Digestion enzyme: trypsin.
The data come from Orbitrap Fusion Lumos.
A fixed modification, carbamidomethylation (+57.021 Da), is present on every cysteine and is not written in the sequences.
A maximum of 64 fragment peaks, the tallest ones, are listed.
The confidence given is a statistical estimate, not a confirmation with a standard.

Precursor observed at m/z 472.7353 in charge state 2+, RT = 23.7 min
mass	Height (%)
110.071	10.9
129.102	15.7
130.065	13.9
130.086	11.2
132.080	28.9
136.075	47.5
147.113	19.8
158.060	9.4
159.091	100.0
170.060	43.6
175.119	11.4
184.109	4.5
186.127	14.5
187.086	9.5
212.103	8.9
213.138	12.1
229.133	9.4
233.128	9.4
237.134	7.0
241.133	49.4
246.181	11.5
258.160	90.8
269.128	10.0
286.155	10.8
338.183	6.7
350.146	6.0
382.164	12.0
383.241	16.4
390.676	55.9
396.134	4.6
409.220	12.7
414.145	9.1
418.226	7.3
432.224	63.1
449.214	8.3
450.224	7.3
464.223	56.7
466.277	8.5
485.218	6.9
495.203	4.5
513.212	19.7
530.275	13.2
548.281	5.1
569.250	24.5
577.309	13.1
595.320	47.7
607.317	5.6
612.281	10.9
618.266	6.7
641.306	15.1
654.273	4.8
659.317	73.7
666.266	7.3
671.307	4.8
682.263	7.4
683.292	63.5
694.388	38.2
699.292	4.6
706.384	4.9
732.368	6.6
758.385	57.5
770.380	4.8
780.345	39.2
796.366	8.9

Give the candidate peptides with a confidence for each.
WVEM[+15.9949]HVK
Estimated confidence: high, 99%

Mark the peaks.
147.113 [y1], 246.181 [y2], 383.241 [y3], 530.275 [y4], 659.317 [y5], 758.385 [y6], 286.155 [b2], 699.292 [b5], 350.146 [b5^2+], 129.102 [y1-18], 130.086 [y1-17], 466.277 [y4-64], 595.320 [y5-64], 641.306 [y5-18], 694.388 [y6-64], 780.345 [b6-18], 390.676 [b6-18^2+], 258.160 [a2], 464.223 [parent-17^2+], 237.134 [internal-HV], 396.134 [internal-EM[+15.9949]H-18], 414.145 [internal-EM[+15.9949]H], 513.212 [internal-VEM[+15.9949]H], 110.071 [Imm-H], 159.091 [Imm-W]

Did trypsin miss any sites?
No missed sites.

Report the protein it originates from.
Retinol dehydrogenase 5 (RDH5, Q92781), residues 95 to 101.